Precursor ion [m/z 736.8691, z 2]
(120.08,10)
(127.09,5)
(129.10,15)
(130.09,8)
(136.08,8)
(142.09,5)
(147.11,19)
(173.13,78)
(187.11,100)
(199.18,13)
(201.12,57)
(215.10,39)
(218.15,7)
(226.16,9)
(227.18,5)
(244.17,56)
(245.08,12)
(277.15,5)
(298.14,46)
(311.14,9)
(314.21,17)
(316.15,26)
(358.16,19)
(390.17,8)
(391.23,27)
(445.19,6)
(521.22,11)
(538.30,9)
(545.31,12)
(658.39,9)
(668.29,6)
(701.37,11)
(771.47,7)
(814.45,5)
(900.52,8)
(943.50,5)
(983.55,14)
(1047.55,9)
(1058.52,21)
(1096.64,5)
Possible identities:
1. DVTVDEIYFFPK: 0.99
Molecular formula: C71H101N13O21 | Mass error: +0.1 ppm | Explained intensity: 82% | Cleavages seen: 10 of 11
Assignments:
147.11	y1
244.17	y2
391.23	y3
538.30	y4
701.37	y5
814.45	y6
943.50	y7
1058.52	y8
215.10	b2
316.15	b3
129.10	y1-H2O
130.09	y1-NH3
226.16	y2-H2O
298.14	b3-H2O
187.11	a2
173.13	internal VT-CO
201.12	internal VT
245.08	internal DE
277.15	internal IY
311.14	internal YF
358.16	internal DEI
445.19	internal TVDE
521.22	internal DEIY
120.08	immonium F
136.08	immonium Y

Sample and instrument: The study's record names Spodoptera frugiperda and Trichoplusia ni. Recorded for this sample: strain: Sf21; material: cells; extract: tryptic peptides, high pH reversed-phase prefractionated; method: MaxQuant Andromeda peak list, HCD FTMS. Cleavage enzyme: trypsin. Note that fragments of known charge are reported as if singly charged.